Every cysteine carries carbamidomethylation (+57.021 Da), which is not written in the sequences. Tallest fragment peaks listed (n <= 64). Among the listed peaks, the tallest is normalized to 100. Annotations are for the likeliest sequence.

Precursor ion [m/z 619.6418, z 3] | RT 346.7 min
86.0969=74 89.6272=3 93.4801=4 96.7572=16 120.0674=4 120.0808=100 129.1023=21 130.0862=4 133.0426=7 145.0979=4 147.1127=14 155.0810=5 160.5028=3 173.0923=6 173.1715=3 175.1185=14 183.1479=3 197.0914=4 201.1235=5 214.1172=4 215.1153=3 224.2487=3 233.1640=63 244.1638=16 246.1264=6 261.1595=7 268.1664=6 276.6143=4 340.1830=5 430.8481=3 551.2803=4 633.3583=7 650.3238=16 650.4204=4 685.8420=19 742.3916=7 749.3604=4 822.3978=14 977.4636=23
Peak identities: imm(L/I) 86.0969, imm(C(cam)) 133.0426, y(1) 175.1185, b(2)-NH3 197.0914, b(2) 214.1172, internal-GPI 268.1664, internal-PGPIAD 551.2803, y(12)²⁺ 650.3238, y(13)²⁺ 685.8420, y(15)²⁺ 822.3978
Peptide: VNCIAPGPIADTEGMRR
Est. probability: 0.90
PTMs: only the fixed ones
Mass error: +0.2 ppm
Share of listed intensity explained: 32%
Bond coverage: 4 of 16
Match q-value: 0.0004
Protein: Peroxisomal 2,4-dienoyl-CoA reductase [(3E)-enoyl-CoA-producing] (TRIADDRAFT_31628, B3S9I0)
Protein positions: 198-214
Neutral mass: 1855.904 Da
Stretches of unproven order: V1-N2, C3-I4, P6-R16

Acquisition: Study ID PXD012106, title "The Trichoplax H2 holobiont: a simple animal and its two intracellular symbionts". The specimen is from Trichoplax sp. H2. Conditions of this sample: material: whole animals. Digested with trypsin. The fragmentation method was HCD, and the measurements were made on Q Exactive.